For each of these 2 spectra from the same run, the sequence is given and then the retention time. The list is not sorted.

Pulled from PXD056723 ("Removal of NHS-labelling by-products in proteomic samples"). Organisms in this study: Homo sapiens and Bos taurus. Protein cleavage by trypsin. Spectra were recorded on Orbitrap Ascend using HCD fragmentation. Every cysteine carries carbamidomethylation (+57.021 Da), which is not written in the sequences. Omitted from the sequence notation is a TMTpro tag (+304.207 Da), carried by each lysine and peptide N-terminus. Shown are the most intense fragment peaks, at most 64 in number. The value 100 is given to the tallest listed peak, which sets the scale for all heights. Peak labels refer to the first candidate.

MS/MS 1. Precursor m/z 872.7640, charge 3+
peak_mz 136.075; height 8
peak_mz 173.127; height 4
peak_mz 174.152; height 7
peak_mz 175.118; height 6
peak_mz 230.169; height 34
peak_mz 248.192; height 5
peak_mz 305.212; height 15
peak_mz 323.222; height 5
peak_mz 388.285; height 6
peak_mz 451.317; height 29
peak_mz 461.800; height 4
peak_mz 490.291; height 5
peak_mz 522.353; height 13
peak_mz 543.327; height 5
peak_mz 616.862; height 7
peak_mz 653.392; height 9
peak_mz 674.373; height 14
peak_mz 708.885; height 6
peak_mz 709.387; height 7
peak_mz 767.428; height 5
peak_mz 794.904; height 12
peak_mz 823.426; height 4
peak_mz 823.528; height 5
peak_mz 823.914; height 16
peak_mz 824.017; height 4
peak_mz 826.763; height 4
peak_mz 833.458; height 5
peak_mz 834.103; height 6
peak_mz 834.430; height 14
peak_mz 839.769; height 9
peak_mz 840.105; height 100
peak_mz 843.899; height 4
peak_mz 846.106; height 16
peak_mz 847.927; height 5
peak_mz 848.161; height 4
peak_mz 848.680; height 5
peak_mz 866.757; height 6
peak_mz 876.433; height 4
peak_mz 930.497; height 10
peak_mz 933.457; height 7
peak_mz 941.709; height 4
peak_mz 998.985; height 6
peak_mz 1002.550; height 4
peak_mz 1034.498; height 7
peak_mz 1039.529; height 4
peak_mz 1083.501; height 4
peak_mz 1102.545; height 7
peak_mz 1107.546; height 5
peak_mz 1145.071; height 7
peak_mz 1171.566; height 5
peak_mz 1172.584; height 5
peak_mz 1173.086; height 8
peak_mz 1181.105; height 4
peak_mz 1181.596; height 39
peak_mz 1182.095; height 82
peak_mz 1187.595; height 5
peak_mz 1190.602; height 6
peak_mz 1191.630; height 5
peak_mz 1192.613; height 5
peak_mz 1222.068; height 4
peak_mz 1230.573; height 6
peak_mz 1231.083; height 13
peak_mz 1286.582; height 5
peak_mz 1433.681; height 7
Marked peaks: 840.105 is prec-H3PO4+++, 451.317 is y1, 305.212 is intact tag, 674.373 is b6++, 522.353 is y2, 794.904 is b9-H3PO4++, 930.497 is y5, 653.392 is y3, 136.075 is imm(Y), 1102.545 is y7, 709.387 is b7-H3PO4++ M+1, 616.862 is b5++, 933.457 is b11-H3PO4++, 1034.498 is b13-H3PO4++, 708.885 is b7-H3PO4++, 998.985 is b12-H3PO4++, 866.757 is prec-H2O+++, 1286.582 is y9-H3PO4, 543.327 is b4++, 490.291 is b2, 1171.566 is y8-H3PO4, 767.428 is y4, 876.433 is b10-H3PO4++, 461.800 is b3++, 843.899 is b9++
Top hit: GQKYFDS(ph)GDYNMAK, 0.99
Elution time: 71.2 minutes

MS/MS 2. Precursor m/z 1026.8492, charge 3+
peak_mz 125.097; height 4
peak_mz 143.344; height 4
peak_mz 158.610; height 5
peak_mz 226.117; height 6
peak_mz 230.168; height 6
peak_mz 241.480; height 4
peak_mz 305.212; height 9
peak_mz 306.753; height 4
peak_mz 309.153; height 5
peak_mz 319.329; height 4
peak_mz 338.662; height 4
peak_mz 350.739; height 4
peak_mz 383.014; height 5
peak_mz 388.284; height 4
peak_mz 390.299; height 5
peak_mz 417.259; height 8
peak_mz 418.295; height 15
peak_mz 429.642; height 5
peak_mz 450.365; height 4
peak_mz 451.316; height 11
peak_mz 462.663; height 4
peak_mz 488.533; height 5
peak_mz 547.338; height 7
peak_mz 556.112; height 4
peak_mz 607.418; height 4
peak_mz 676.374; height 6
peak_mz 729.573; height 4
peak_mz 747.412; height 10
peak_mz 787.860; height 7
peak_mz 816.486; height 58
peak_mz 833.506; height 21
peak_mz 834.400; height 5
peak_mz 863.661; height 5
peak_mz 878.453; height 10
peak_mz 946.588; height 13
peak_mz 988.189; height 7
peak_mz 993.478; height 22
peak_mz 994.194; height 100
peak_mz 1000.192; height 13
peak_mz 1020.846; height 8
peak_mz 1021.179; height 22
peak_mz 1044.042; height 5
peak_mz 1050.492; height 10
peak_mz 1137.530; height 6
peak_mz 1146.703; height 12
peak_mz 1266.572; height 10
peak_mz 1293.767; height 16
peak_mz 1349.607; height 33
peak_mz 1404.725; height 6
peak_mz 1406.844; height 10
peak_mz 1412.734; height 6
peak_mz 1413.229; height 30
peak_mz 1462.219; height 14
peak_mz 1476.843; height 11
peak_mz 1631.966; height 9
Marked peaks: 994.194 is prec-H3PO4+++, 816.486 is y11++, 1349.607 is b10-H3PO4, 1021.179 is prec-NH3+++, 993.478 is b6, 833.506 is y4, 1293.767 is y8, 418.295 is b1, 946.588 is y5, 1146.703 is y7, 1050.492 is b7, 1406.844 is y9, 747.412 is b4, 1266.572 is b9, 878.453 is b5, 305.212 is intact tag, 1631.966 is y11, 417.259 is y4++, 1020.846 is prec-H2O+++, 547.338 is b2, 676.374 is b3, 226.117 is internal-PQ, 1137.530 is b8, 390.299 is a1, 607.418 is y2
Top hit: IEEAMDGSET(ph)PQLFTVLPEKR, 0.99
Elution time: 126.1 minutes